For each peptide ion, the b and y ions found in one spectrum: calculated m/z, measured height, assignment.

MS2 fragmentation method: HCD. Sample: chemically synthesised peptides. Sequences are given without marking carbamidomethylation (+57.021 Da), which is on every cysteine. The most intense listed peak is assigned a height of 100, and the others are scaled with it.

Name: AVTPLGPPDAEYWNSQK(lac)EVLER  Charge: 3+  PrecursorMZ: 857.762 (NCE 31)
171.1128  100 (b2)
175.1190  90 (y1)
645.3566  84 (y5)
845.4727  71 (y6)
1016.9842  69 (y16(2+))
1174.6062  67 (y9)
272.1605  66 (b3)
1060.5634  54 (y8)
417.2456  51 (y3)
516.3140  50 (y4)
304.1616  47 (y2)
369.2133  39 (b4)
973.5313  35 (y7)
862.4179  29 (y13(2+))
1523.7489  28 (y11)
530.7853  23 (y8(2+))
1048.5310  19 (b11)
826.8994  19 (y12(2+))
963.9653  18 (b17(2+))
1211.5942  14 (b12)
1045.4949  11 (y17(2+))
1652.7915  11 (y12)
487.2693  10 (y7(2+))
848.4512  8 (b9)
539.3188  6 (b6)
1360.6855  6 (y10)
1723.8286  5 (y13)
968.4578  5 (y15(2+))
423.2400  4 (y6(2+))
1935.9083  3 (y15)
636.3715  3 (b7)
1150.5634  2 (y19(2+))
1598.7485  2 (b15)

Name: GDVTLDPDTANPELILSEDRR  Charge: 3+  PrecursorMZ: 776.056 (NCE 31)
863.4420  100 (y15(2+))
775.4057  96 (y6)
757.4021  23 (y13(2+))
175.1190  16 (y1)
373.1718  16 (b4)
920.9554  11 (y16(2+))
272.1241  9 (b3)
331.2201  9 (y2)
614.3383  6 (y10(2+))
501.2906  6 (y8(2+))
1028.0212  5 (y18(2+))
977.4974  5 (y17(2+))
601.2828  3 (b6)
706.8782  3 (y12(2+))
173.0557  3 (b2)
446.2470  3 (y3)
486.2558  2 (b5)
166.1137  2 (y2(2+))
1099.4902  1 (b11)
914.4102  1 (b9)
671.3597  1 (y11(2+))
1077.5555  1 (y19(2+))
1227.6692  1 (y10)
1341.7122  1 (y11)

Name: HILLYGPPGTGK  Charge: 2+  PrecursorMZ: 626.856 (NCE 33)
1002.5618  100 (y10)
251.1503  86 (b2)
556.3090  69 (y6)
613.3304  59 (y7)
776.3937  54 (y8)
889.4778  35 (y9)
364.2343  31 (b3)
459.2562  21 (y5)
147.1128  20 (y1)
1115.6459  19 (y11)
477.3184  18 (b4)
697.4032  13 (b6)
204.1343  10 (y2)
305.1819  8 (y3)
640.3817  6 (b5)
362.2034  6 (y4)
948.5302  2 (b9)
794.4559  2 (b7)

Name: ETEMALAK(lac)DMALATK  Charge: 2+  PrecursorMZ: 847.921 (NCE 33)
475.2548  100 (y8(2+))
147.1128  67 (y1)
248.1605  30 (y2)
360.1401  26 (b3)
1020.5394  25 (y9)
319.1976  22 (y3)
432.2816  21 (y4)
949.5023  20 (y8)
231.0975  17 (b2)
491.1806  16 (b4)